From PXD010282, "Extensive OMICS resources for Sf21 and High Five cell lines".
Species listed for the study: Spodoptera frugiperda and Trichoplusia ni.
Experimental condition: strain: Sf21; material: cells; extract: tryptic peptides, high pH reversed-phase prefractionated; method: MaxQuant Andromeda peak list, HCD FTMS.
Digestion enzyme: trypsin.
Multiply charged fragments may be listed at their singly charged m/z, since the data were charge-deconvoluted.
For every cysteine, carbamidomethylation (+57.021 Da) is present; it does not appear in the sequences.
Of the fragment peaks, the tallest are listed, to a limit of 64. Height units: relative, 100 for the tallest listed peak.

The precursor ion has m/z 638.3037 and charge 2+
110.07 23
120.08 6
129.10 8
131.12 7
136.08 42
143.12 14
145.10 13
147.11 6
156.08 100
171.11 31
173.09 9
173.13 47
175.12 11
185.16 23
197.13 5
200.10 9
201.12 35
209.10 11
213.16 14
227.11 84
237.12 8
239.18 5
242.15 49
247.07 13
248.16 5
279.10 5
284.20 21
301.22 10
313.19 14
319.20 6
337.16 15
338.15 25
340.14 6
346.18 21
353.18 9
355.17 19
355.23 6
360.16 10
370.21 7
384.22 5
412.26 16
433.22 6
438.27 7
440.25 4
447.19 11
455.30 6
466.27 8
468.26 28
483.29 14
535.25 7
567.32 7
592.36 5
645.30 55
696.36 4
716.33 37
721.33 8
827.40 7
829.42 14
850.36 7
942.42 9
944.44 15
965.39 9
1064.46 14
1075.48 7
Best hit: SLMDIAPSDNGR
Chance of being right: 99%
Could also be: n/a
PTMs: none; Precursor mass error: +0.3 ppm; Backbone bonds with an ion: 7 of 11; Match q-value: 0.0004; From protein: DNA topoisomerase 2 (LOC118272495, A0A2H1VFE3); Order not fixed by the main ion series: S1-L2, P7-D9, N10-G11
Peak annotations: 173.13 a(2); 175.12 y(1); 201.12 b(2); 346.18 y(3); 360.16 int. LMD; 447.19 b(4); 645.30 y(6); 716.33 y(7); 829.42 y(8); 944.44 y(9); 1075.48 y(10)